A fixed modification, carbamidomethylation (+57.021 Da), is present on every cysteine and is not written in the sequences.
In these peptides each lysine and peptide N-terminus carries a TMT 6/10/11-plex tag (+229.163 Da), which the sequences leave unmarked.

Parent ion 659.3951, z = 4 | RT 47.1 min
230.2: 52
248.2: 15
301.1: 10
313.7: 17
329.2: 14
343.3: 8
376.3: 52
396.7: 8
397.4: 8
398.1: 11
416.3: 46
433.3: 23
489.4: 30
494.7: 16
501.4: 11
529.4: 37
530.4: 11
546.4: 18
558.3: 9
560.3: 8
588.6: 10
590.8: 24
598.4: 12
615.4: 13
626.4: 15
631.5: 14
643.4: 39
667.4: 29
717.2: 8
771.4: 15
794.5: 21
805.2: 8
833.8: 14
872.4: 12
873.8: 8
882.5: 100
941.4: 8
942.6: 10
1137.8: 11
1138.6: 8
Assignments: [(329.2, "b1"), (376.3, "y1"), (416.3, "b2"), (489.4, "y2"), (501.4, "a3"), (529.4, "b3"), (530.4, "b3 isotope"), (560.3, "y8-H2O 2+"), (588.6, "y12 3+"), (626.4, "b4-NH3"), (643.4, "b4"), (771.4, "b5"), (794.5, "y5"), (805.2, "y10 2+"), (833.8, "y11 2+"), (872.4, "b6"), (873.8, "y12-NH3 2+"), (882.5, "y12 2+"), (1137.8, "y8"), (1138.6, "y8 isotope")]
First choice: VSINQTPGNKPVFGFTIK (prob. 99%)
Formula: C114[13C]12H203N26[15N]3O31
Theoretical neutral mass: 2633.5513 Da
Mass error: -0.0 ppm
Bond coverage: 12 of 17
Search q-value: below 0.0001
Source protein: LIM domain only 7 (Lmo7, A0AAQ4VMW3)
Location: 1037-1054
Taxon: Mus musculus

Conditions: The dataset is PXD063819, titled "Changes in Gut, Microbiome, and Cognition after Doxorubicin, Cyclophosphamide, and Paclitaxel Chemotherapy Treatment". Organism of origin: Mus musculus. Cleavage enzyme: trypsin. For these measurements the instrument was Orbitrap Eclipse. Expect fragment mass errors of up to 0.5 m/z.